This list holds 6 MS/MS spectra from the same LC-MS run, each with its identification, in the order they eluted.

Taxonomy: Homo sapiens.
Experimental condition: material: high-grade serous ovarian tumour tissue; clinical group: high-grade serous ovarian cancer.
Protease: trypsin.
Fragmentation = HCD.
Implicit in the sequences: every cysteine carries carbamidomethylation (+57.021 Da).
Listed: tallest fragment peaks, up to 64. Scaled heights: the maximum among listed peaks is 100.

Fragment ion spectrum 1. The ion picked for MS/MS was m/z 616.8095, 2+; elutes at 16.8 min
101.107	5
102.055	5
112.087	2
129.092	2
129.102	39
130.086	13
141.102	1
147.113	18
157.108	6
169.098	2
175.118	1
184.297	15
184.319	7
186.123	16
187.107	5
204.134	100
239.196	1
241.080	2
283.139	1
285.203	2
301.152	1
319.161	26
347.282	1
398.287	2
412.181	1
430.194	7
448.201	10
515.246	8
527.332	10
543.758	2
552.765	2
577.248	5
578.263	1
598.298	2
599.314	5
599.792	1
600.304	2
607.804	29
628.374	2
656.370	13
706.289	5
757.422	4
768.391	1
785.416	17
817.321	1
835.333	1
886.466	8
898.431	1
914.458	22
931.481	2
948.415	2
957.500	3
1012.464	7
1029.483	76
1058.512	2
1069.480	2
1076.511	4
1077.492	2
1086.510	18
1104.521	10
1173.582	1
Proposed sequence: RKLEEEEDGK
Confidence: very strong
Close rivals: -
Calculated mass: 1231.6044 Da
Order taken from the database: none
Peak annotations: y(1) (147.113); y(2) (204.134); y(3) (319.161); y(4) (448.201); y(5) (577.248); y(6) (706.289); y(7) (835.333); y(8) (948.415); y(9) (1076.511); b(2) (285.203); b(3) (398.287); b(4) (527.332); b(5) (656.370); b(6) (785.416); b(7) (914.458); b(8) (1029.483); b(8)^2 (515.246); b(9) (1086.510); b(9)^2 (543.758); y(1)-18 (129.102); y(1)-17 (130.086); y(2)-18 (186.123); y(2)-17 (187.107); y(3)-18 (301.152); y(4)-18 (430.194); y(7)-18 (817.321); b(6)-17 (768.391); b(8)-17 (1012.464); b(9)-17 (1069.480); a(5) (628.374); a(6) (757.422); a(7) (886.466); a(9) (1058.512); prec-18^2 (607.804); immonium K (101.107); immonium E (102.055); immonium R-17 (112.087)

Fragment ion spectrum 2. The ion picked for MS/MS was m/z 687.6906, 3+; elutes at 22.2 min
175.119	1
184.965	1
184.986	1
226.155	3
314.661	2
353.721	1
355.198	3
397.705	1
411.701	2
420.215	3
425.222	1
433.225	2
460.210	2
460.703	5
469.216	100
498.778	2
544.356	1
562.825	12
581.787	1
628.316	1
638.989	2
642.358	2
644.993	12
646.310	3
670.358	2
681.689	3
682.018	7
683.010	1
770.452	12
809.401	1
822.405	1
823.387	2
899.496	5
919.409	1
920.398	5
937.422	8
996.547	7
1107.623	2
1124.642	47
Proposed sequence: RRGEEGHDPKEPEQLRK
Confidence: strong
Close rivals: -
Calculated mass: 2060.0511 Da
Order taken from the database: R1-E5, G6-H7, P9-K10, P12-E13, L15-K17
Peak annotations: y(4) (544.356); y(6) (770.452); y(7) (899.496); y(9) (1124.642); y(9)^2 (562.825); b(5) (628.316); b(5)^2 (314.661); b(7)^2 (411.701); b(8) (937.422); b(8)^2 (469.216); b(10)^2 (581.787); b(11)^2 (646.310); b(14)^2 (823.387); y(9)-17 (1107.623); b(8)-18 (919.409); b(8)-17 (920.398); b(8)-18^2 (460.210); b(8)-17^2 (460.703); prec-18^3 (681.689); prec-17^3 (682.018); internal PK (226.155); internal PKE (355.198)

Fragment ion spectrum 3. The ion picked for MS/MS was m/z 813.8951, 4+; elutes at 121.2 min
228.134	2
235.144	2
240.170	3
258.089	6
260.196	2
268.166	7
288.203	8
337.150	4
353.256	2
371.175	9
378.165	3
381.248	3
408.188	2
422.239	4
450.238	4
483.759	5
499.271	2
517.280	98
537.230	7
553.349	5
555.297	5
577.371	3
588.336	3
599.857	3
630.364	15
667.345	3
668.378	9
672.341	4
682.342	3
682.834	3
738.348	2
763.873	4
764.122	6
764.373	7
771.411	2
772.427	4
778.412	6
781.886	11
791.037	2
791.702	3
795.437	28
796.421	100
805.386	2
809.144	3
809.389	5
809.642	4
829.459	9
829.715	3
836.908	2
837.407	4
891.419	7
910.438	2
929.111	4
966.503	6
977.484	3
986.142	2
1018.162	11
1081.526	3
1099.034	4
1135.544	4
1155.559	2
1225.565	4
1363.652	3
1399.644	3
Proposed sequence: QAPGLLWDASHQQEQPTSSSHHGGAGAVEIR picked at isotope +1
Confidence: strong
Close rivals: -
Calculated mass: 3250.5504 Da
Order taken from the database: Q1-A2, P3-L5, W7-D8, A9-S10, H11-Q13, E14-Q15, P16-T17, S18-H21, G24-E29, I30-R31
Peak annotations: y(2) (288.203); y(8) (772.427); y(9) (829.459); y(10) (966.503); y(10)^2 (483.759); y(14)^2 (682.834); y(16)^2 (781.886); y(18)^2 (910.438); y(21)^3 (738.348); y(23)^3 (791.037); y(25)^3 (891.419); y(26)^3 (929.111); y(29)^3 (1018.162); y(29)^4 (763.873); y(17)-18^2 (836.908); y(17)-17^2 (837.407); b(4)-17 (337.150); b(5)-17 (450.238); prec-18^4 (809.144); prec-17^4 (809.389); y(29)^4 M+1 (764.122); y(29)^4 M+2 (764.373); prec-17^4 M+1 (809.642)

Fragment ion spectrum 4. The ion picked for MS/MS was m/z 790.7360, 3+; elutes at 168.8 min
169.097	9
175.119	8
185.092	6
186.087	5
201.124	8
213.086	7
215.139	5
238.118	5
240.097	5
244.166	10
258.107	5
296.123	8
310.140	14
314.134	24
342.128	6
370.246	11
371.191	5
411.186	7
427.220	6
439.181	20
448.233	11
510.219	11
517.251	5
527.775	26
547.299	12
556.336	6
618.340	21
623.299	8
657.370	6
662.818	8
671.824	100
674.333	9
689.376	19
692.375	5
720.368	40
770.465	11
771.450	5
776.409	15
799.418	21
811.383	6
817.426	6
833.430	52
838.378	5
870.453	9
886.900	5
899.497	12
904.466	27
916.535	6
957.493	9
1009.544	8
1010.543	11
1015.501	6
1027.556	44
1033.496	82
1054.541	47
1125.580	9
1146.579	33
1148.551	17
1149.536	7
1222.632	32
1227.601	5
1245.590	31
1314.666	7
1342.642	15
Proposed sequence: KQIWTLEQPPDEAGSAAVCLR picked at isotope +1
Confidence: strong
Close rivals: -
Calculated mass: 2368.1845 Da
Order taken from the database: K1-I3, W4-T5, L6-E7, P10-E12, C19-L20
Peak annotations: y(1) (175.119); y(3) (448.233); y(4) (547.299); y(5) (618.340); y(6) (689.376); y(7) (776.409); y(8) (833.430); y(9) (904.466); y(12) (1245.590); y(12)^2 (623.299); y(13) (1342.642); y(13)^2 (671.824); b(3) (370.246); b(5) (657.370); b(7) (899.497); b(8) (1027.556); y(10)-18 (1015.501); y(13)-18^2 (662.818); b(8)-18 (1009.544); internal PD-28 (185.092); internal PD (213.086); internal TL (215.139); internal EQ-18 (240.097); internal EQ (258.107); internal PPD (310.140); internal PDE (342.128); internal LEQ (371.191); internal PPDE (439.181); internal PPDEA (510.219); b(8)-18 M+1 (1010.543)

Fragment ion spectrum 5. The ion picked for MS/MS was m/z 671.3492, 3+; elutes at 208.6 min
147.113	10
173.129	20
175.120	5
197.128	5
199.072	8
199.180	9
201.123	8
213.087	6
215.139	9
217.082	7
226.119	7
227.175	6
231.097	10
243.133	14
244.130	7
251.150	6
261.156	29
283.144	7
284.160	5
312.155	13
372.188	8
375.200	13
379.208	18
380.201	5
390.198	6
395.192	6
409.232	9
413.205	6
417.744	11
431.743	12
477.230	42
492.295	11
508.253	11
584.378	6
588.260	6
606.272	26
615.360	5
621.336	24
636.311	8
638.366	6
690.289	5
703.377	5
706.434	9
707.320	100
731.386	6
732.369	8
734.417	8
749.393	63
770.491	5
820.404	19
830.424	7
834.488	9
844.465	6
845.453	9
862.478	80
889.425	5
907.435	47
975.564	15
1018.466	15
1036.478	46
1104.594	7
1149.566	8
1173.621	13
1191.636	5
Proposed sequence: IQHLEQLLESITESENK picked at isotope +1
Confidence: strong
Close rivals: -
Calculated mass: 2010.0269 Da
Order taken from the database: I1-H3
Peak annotations: y(1) (147.113); y(2) (261.156); y(3) (390.198); y(4) (477.230); y(5) (606.272); y(6) (707.320); y(7) (820.404); y(8) (907.435); y(9) (1036.478); y(10) (1149.566); b(3) (379.208); b(4) (492.295); b(5) (621.336); b(6) (749.393); b(6)^2 (375.200); b(7) (862.478); b(7)^2 (431.743); b(8) (975.564); b(9) (1104.594); b(10) (1191.636); y(2)-17 (244.130); y(3)-18 (372.188); y(5)-18 (588.260); y(6)-17 (690.289); y(8)-18 (889.425); y(9)-18 (1018.466); b(6)-18 (731.386); b(6)-17 (732.369); b(7)-18 (844.465); b(7)-17 (845.453); b(10)-18 (1173.621); a(7) (834.488); internal SI-28 (173.129); internal IT-18 (197.128); internal ES-18 (199.072); internal LL-28 (199.180); internal SI (201.123); internal TE-18 (213.087); internal IT (215.139); internal ES (217.082); internal LL (227.175); internal TE (231.097); internal LE (243.133); internal HL (251.150); internal QHLE (508.253)

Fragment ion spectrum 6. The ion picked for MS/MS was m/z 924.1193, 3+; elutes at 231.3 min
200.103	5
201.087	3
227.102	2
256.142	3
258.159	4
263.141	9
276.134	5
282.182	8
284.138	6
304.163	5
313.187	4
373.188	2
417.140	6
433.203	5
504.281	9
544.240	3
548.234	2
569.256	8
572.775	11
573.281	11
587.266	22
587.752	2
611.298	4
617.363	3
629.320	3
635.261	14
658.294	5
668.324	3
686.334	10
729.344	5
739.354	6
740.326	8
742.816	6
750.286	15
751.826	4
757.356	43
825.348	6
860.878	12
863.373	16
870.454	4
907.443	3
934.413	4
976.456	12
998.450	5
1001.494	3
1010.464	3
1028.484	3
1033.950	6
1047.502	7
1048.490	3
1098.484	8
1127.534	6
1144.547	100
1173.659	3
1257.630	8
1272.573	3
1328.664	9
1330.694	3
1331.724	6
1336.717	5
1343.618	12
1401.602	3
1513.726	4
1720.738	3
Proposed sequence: WVEENVPSSVTDVALPALLDSDEER
Confidence: very strong
Close rivals: -
Calculated mass: 2769.3345 Da
Order taken from the database: W1-E4, P7-S9, T11-D12, E24-R25
Peak annotations: y(2) (304.163); y(3) (433.203); y(4) (548.234); y(5) (635.261); y(6) (750.286); y(7) (863.373); y(8) (976.456); y(9) (1047.502); y(10) (1144.547); y(10)^2 (572.775); y(11) (1257.630); y(11)^2 (629.320); y(12) (1328.664); b(4) (544.240); b(5) (658.294); b(6) (757.356); b(9) (1028.484); b(10) (1127.534); b(12) (1343.618); b(14) (1513.726); b(6)-18 (739.354); b(6)-17 (740.326); b(9)-18 (1010.464); a(2) (258.159); internal ALP (282.182); internal PSSVTD (587.266); y(10)^2 M+1 (573.281)